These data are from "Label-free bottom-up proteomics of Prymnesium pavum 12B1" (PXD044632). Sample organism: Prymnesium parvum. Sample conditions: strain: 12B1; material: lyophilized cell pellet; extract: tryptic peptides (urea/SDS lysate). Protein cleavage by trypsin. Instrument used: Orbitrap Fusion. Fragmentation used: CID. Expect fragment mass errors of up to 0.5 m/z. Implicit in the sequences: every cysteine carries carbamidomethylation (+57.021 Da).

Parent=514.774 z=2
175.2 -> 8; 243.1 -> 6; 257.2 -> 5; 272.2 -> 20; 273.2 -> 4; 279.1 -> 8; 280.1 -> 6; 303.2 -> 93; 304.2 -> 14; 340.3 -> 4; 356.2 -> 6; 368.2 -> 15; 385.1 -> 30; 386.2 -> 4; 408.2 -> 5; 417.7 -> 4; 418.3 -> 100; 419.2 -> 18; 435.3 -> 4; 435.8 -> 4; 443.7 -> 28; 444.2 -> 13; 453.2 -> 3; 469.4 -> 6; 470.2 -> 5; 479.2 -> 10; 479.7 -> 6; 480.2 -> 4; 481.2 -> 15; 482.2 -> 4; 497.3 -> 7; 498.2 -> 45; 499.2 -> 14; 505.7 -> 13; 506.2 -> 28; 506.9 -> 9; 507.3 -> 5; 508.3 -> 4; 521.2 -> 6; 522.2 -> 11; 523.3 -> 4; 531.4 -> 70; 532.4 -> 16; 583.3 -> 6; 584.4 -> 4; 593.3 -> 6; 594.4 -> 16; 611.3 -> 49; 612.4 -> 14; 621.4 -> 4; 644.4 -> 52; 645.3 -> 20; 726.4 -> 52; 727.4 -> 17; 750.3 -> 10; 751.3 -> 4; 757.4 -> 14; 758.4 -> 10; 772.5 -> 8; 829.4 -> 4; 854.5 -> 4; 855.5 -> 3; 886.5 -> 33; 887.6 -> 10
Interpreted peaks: 175.2 is y1, 257.2 is b4, 303.2 is y2, 368.2 is b5-NH3, 385.1 is b5, 386.2 is b5 13C, 418.3 is y3, 419.2 is y3 13C, 443.7 is y8++, 479.2 is y9++, 481.2 is b6-NH3, 482.2 is b6-NH3 13C, 498.2 is b6, 499.2 is b6 13C, 505.7 is prec-H2O++, 531.4 is y4, 532.4 is y4 13C, 583.3 is a7, 593.3 is b7-H2O, 594.4 is b7-NH3, 611.3 is b7, 612.4 is b7 13C, 644.4 is y5, 645.3 is y5 13C, 726.4 is b8, 727.4 is b8 13C, 772.5 is y6, 829.4 is y7, 854.5 is b9, 886.5 is y8, 887.6 is y8 13C
Top hit: AAGGQLIDQR
Certainty: very strong
Chemical formula: C42H73N15O15
Share of listed intensity explained: 76%
Protein match: DUF6815 domain-containing protein (AB1Y20_023403, A0AB34JDR4)
Species: Prymnesium parvum